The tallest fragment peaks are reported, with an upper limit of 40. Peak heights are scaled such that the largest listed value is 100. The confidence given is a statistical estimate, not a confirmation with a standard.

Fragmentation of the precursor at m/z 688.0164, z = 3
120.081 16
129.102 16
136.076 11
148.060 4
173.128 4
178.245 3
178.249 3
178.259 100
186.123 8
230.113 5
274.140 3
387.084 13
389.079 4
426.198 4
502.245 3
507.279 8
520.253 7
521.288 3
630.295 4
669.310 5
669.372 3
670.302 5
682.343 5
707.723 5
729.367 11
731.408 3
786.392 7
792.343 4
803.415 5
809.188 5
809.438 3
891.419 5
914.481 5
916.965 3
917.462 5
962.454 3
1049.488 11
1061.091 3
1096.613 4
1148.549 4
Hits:
#1 (pyro)-QRAGSFVGKVSAVDKDFGPN (confidence 0.90)
Chemical formula: C91H140N26O29
Intensity explained: 29%
Bonds covered: 9 of 19
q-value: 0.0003
Source protein: Protocadherin Fat 4 (FAT4, Q6V0I7)
Species: Homo sapiens
Measured neutral mass: 2061.027 Da
Stretches of unproven order: Q1-F6, D14-G18, P19-N20
Assignments:
imm. F: 120.08
y2: 230.11
b10++: 507.28
b6: 630.30
parent-NH3+++: 682.34
b7: 729.37
b8: 786.39
y7: 792.34
y8: 891.42
b9: 914.48
b18++: 916.97
b18++ isotope: 917.46
y9: 962.45
y10: 1049.49
y11: 1148.55

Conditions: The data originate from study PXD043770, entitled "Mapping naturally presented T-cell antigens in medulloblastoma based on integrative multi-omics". Species: Homo sapiens. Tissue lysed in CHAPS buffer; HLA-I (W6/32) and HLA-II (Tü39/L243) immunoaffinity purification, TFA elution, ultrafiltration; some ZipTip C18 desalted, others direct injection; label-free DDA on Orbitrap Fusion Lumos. Conditions of this sample: material: brain tumor tissue; clinical group: medulloblastoma; extract: HLA class II immunoprecipitation (Tü39 and L243). Data were acquired on peptides that had not been treated with a protease. Fragmentation was carried out by HCD, with Orbitrap Fusion Lumos as the instrument.